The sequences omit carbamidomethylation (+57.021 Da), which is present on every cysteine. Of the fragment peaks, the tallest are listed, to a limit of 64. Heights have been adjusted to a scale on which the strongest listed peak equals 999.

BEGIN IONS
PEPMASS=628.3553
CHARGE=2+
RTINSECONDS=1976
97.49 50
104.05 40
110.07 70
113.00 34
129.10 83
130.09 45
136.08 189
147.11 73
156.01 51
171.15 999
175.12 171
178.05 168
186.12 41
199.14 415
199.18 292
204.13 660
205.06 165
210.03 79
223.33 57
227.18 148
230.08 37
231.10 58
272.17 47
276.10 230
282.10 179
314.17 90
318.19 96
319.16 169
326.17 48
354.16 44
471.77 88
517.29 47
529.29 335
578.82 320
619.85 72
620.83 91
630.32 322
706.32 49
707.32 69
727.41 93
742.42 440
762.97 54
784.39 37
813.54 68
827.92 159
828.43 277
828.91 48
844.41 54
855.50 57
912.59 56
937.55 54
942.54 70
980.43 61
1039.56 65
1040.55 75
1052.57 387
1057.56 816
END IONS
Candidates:
1. VVDSLGRPIDGK, probability 99%
PTMs: none | Chemical formula: C54H94N16O18 | Calculated monoisotopic mass: 1254.6932 Da | Mass error: +2.3 ppm | Matched intensity: 58% | Bond coverage: 9 of 11 | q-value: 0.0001 | From protein: ATP synthase subunit alpha (atpA, P27179) | Observed mass: 1254.696 Da | Residues the ladder does not order: G6-R7, P8-I9
Peak identities:
* 147.11 = y1+
* 204.13 = y2+
* 319.16 = y3+
* 742.42 = y7+
* 855.50 = y8+
* 942.54 = y9+
* 471.77 = y9++
* 1057.56 = y10+
* 529.29 = y10++
* 578.82 = y11++
* 199.14 = b2+
* 314.17 = b3+
* 727.41 = b7+
* 937.55 = b9+
* 1052.57 = b10+
* 129.10 = y1-H2O+
* 130.09 = y1-NH3+
* 186.12 = y2-H2O+
* 171.15 = a2+
* 326.17 = internal PID

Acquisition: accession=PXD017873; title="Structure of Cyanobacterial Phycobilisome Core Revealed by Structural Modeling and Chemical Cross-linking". The sample was taken from Synechocystis sp. PCC 6803 substr. GT-S. Recorded for this sample: treatment: BS3 chemical cross-linking. The digesting enzyme was trypsin. Measurements were performed with Q Exactive HF as the instrument.